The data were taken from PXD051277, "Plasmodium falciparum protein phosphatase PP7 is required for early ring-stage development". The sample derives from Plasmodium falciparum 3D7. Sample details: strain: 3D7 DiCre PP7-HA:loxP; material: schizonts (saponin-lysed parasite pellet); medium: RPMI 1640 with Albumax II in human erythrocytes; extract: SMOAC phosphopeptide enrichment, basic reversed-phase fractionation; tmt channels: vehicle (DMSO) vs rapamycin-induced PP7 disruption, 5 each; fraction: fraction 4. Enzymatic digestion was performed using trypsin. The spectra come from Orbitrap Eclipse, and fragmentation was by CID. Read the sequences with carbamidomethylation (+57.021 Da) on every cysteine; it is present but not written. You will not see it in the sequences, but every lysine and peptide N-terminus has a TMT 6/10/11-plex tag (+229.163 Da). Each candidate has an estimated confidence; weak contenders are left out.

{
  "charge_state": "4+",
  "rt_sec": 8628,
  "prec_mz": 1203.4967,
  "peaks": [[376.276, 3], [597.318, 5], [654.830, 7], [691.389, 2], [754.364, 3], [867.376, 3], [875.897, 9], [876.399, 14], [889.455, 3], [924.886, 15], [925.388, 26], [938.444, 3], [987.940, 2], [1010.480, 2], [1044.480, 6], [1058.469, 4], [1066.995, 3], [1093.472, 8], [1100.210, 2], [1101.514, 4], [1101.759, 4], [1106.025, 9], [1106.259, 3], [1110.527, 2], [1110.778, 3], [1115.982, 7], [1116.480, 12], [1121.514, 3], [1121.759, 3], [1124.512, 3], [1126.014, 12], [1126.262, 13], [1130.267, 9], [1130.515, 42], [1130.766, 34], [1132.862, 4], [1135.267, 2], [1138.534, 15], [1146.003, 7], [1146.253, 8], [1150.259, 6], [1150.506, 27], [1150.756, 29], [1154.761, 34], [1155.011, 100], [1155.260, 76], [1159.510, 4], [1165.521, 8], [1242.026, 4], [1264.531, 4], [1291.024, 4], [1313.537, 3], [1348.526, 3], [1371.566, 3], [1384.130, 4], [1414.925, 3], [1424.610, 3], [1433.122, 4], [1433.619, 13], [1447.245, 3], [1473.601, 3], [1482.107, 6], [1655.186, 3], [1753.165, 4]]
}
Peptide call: NFLNFRGDDS[Phospho]EEDGPIDNS[Phospho]NPDS[Phospho]S[Phospho]EEEEFKQDK
Chance of being right: 85%
PTMs: phosphorylation on S10, phosphorylation on S19, phosphorylation on S23 and phosphorylation on S24
Monoisotopic mass: 4809.9532 Da
Precursor mass error: +0.9 ppm
Intensity explained: 28%
Backbone bonds with an ion: 10 of 32
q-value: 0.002
Protein: Sodium/hydrogen exchanger (PF3D7_1303500, Q8IET0)
Species: Plasmodium falciparum
Neutral mass: 4809.958 Da
Order not shown by the fragments: N1-D8, S10-E12, G14-I16, N18-S19, P21-E26, E27-D32
Assignments: [(1150.506, "y14++"), (925.388, "b13++ isotope"), (924.886, "b13++"), (876.399, "b13-H3PO4++ isotope"), (1116.480, "b17++ isotope"), (875.897, "b13-H3PO4++"), (1093.472, "y13++"), (654.830, "b9++"), (1115.982, "b17++"), (1482.107, "y20++"), (1044.480, "y13-H3PO4++"), (597.318, "b8++"), (1058.469, "b16++"), (1101.514, "y14-H3PO4++"), (1242.026, "y16-H3PO4++"), (1264.531, "b20-H3PO4++"), (1291.024, "y16++"), (1433.122, "y20-H3PO4++"), (376.276, "y1"), (1066.995, "b17-H3PO4++"), (1348.526, "y17++"), (938.444, "y11-H3PO4++"), (1313.537, "b20++"), (867.376, "b12++"), (1473.601, "y20-NH3++"), (691.389, "y7++")]